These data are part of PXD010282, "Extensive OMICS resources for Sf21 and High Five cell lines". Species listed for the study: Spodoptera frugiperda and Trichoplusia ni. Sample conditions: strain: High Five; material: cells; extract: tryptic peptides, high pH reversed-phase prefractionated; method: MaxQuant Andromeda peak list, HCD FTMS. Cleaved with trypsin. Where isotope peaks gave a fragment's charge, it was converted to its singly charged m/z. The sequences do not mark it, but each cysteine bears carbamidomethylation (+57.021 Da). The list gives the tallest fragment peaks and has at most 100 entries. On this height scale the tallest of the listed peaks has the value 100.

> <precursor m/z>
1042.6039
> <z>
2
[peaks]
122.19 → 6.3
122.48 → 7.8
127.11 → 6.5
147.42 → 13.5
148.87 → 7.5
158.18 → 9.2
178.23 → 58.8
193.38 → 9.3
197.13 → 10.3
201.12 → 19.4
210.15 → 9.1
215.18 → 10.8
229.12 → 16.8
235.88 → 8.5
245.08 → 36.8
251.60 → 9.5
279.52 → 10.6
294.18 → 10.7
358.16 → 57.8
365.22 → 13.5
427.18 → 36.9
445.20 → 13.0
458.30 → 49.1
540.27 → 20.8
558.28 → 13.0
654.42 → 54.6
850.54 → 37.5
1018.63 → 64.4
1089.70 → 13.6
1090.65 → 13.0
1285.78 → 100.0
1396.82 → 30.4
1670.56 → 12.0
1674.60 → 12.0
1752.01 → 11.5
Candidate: LDELSIQPVAPAPVPVPTIK, probability 85%; else LDESLIQPVAPAPVPVPTIK, probability 5%
Formula: C97H162N22O28
Monoisotopic mass: 2083.1929 Da
Bond coverage: 7 of 19
Protein's organism: Trichoplusia ni
Measured neutral mass: 2083.193 Da
Order not fixed by the main ion series: L1-D2, L4-S5, I6-A10, P11-A12, P13-V14, P15-V16, P17-K20
Explained peaks (top candidate): 458.30 -> y4; 654.42 -> y6; 850.54 -> y8; 1018.63 -> y10; 229.12 -> b2; 358.16 -> b3; 558.28 -> b5; 1396.82 -> y14-NH3; 540.27 -> b5-H2O; 201.12 -> a2; 197.13 -> PV internal; 245.08 -> DE internal; 365.22 -> PVAP internal; 445.20 -> DELS internal